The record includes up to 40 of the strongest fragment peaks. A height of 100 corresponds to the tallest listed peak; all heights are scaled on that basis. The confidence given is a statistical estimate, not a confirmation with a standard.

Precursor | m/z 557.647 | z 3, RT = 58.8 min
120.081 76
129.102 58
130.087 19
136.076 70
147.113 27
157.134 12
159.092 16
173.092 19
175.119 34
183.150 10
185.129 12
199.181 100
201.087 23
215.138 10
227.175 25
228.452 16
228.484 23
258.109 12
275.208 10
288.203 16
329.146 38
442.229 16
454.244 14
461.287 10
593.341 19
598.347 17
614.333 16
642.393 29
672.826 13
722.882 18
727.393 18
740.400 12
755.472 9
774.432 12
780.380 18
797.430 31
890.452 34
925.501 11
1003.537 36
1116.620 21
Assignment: LIAEQLLYEHWKK
Match confidence: secure, 99%
Close rivals: nothing close
PTMs: none
Share of listed intensity explained: 64%
Bond coverage: 9 of 12
From protein: Trichoplein keratin filament-binding protein (TCHP, Q9BT92)
Position in protein: 133-145
Organism: Homo sapiens
Neutral mass: 1669.919 Da
Stretches of unproven order: A3-Q5
Matched peaks: 129.102 y1-H2O+; 130.087 y1-NH3+; 136.076 immonium Y; 147.113 y1+; 157.134 int IA-CO; 159.092 immonium W; 173.092 int AE-CO; 185.129 int IA; 199.181 a2+; 201.087 int AE; 227.175 b2+; 258.109 int EQ; 275.208 y2+; 329.146 int AEQ; 442.229 int IAEQ; 461.287 y3+; 598.347 y4+; 614.333 y9-NH3++; 722.882 y11++; 727.393 y5+; 890.452 y6+; 1003.537 y7+; 1116.620 y8+

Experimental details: The sample originates from Homo sapiens. Sample conditions: strain: HEK-293T; material: nuclear extract; extract: mNeonGreen-Trap immunoprecipitation. Digestion was done with trypsin. Acquisition details: instrument Orbitrap Exploris 480, fragmentation HCD.